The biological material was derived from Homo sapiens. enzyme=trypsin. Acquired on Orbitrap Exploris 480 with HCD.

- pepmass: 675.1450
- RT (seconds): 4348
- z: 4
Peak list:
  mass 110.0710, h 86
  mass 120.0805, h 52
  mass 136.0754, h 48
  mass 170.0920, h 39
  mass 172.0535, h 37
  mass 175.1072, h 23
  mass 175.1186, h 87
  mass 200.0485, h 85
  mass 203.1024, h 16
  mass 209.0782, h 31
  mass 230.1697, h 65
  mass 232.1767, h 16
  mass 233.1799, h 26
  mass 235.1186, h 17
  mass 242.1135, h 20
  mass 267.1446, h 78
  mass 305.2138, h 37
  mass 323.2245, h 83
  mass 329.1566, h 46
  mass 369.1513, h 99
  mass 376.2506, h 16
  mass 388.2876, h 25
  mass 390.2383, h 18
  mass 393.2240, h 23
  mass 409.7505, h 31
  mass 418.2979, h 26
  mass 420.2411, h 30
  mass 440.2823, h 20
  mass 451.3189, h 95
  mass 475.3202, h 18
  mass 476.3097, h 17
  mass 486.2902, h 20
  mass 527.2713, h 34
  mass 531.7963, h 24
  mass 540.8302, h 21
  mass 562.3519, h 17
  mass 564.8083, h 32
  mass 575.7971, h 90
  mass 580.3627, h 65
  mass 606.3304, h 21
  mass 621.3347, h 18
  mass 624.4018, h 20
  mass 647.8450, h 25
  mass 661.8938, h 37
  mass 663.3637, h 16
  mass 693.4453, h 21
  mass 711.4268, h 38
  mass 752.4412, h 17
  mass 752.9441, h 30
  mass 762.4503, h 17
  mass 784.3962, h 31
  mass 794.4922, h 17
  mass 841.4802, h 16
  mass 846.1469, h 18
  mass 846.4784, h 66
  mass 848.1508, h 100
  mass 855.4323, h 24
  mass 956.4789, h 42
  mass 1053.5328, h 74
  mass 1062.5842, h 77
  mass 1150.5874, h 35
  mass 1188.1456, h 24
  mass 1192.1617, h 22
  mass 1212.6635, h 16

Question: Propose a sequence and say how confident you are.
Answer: (+304.21)-DK(+304.21)VELEVTLPGEGK(+304.21)DR [99%]

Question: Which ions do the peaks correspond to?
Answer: 175.1186 y1, 1062.5842 y7, 711.4268 b7++, 305.2138 intact tag, 661.8938 b6++, 752.9441 b8-H2O++, 420.2411 b1, 531.7963 y7++, 540.8302 b4++, 390.2383 y4++, 476.3097 b3++

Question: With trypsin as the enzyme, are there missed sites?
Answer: Yes: after K2 and K14 (2 in all).

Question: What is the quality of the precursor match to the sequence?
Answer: Error in ppm: -0.8 (calculated m/z 675.1455).